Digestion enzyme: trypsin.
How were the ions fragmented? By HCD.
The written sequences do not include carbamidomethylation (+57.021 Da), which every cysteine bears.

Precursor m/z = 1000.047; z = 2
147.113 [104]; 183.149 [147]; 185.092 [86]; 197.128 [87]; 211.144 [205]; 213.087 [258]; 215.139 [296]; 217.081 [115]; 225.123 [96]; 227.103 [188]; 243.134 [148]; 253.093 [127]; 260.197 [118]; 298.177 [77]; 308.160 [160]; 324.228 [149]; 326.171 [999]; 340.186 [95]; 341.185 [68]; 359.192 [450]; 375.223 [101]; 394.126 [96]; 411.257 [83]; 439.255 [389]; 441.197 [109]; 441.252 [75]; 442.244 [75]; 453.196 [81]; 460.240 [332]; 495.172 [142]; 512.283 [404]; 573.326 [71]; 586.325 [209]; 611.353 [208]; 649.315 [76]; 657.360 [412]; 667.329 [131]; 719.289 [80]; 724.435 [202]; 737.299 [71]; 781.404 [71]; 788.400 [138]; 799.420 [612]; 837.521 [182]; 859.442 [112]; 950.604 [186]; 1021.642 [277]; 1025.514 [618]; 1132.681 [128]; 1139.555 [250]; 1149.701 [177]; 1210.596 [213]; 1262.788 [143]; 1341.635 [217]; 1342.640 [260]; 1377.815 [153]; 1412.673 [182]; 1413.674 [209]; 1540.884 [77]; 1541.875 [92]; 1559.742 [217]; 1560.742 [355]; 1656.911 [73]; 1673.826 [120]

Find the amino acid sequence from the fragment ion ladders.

For precursor m/z 1000.047 and charge 2+: neutral mass 1998.079 Da.

y series, read from the C-terminus, beginning at water plus a proton (19.018):
y1 147.113: +128.095 = K
y2 260.197: +113.084 = L/I
y3 375.223: +115.026 = D
y4 512.283: +137.060 = H
y5 611.353: +99.070 = V
y6 724.435: +113.082 = L/I
y7 837.521: +113.086 = L/I
y8 950.604: +113.083 = L/I
y9 1021.642: +71.038 = A
y10 1149.701: +128.059 = Q
y11 1262.788: +113.087 = L/I
y12 1377.815: +115.027 = D
y13 1540.884: +163.069 = Y
Gap between the last y ion and the whole peptide (MH+): 458.20 = an unassigned stretch

b series, N-terminal residue first, counted from a proton (1.007):
b2 243.134: +242.127 = possibly E + L/I, or K + N (order not shown)
b? 737.299: +494.165 = an unassigned stretch

From b 243.134, y 1540.884 and the neutral mass: 216.08 = possibly D + T, or E + S (order not shown)

Together the steps give <242.127><216.08>YDLQALLLVHDLK, with each open stretch written as its mass. Read L as L or I.

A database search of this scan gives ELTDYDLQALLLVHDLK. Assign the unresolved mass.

EL weighs 242.127, for the gap of 242.127.
TD weighs 216.075, for the gap of 216.08.
Whole peptide: calculated 1998.067 Da, measured 1998.079.

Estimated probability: 90%
Explained peaks: 147.113 y1; 215.139 a2; 225.123 b2-H2O; 243.134 b2; 260.197 y2; 326.171 b3-H2O; 375.223 y3; 394.126 internal DYD; 441.197 b4-H2O; 495.172 internal TDYD; 512.283 y4; 611.353 y5; 719.289 b6-H2O; 724.435 y6; 737.299 b6; 837.521 y7; 950.604 y8; 1021.642 y9; 1132.681 y10-NH3; 1149.701 y10; 1262.788 y11; 1377.815 y12; 1540.884 y13; 1541.875 y13 iso1
Probable co-eluting peptide: DPIIFAMANPEPEITPDK (2+), giving 213.087 b2; 359.192 y3; 439.255 b4; 460.240 y4; 573.326 y5; 586.325 b5; 657.360 b6; 788.400 b7; 799.420 y7; 859.442 b8; 1025.514 y9; 1139.555 y10; 1210.596 y11; 1341.635 y12; 1412.673 y13; 1559.742 y14